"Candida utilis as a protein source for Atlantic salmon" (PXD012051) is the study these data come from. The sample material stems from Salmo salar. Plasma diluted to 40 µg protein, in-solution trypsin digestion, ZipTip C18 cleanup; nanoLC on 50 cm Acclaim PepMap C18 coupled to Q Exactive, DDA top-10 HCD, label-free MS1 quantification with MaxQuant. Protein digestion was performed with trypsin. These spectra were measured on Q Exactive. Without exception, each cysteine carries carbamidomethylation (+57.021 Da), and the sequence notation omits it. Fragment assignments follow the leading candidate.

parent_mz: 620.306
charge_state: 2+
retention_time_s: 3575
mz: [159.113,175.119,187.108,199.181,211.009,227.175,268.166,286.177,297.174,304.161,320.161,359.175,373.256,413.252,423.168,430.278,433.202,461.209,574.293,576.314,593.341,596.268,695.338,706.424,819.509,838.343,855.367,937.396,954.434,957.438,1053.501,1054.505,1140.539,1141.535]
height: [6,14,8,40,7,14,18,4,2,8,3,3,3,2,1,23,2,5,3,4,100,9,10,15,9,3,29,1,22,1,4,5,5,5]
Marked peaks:
175.119	y1+ +R
304.161	y2+ +E
433.202	y3+ +E
596.268	y4+ +Y
695.338	y5+ +V
855.367	y6+ +C
954.434	y7+ +V
1053.501	y8+ +V
1140.539	y9+ +S
187.108	b2+ +VS
286.177	b3+ +V
838.343	y6-NH3+
268.166	b3-H2O+
159.113	a2+
359.175	int(VVC)
423.168	int(CVY)
1054.505	y8+ isotope
1141.535	y9+ isotope
Top candidate: VSVVCVYEER (secure)
Mods: only the fixed ones | Calculated monoisotopic mass: 1238.5965 Da | Cleavages seen: 9 of 9 | Precursor neutral mass: 1238.597 Da | Stretches of unproven order: none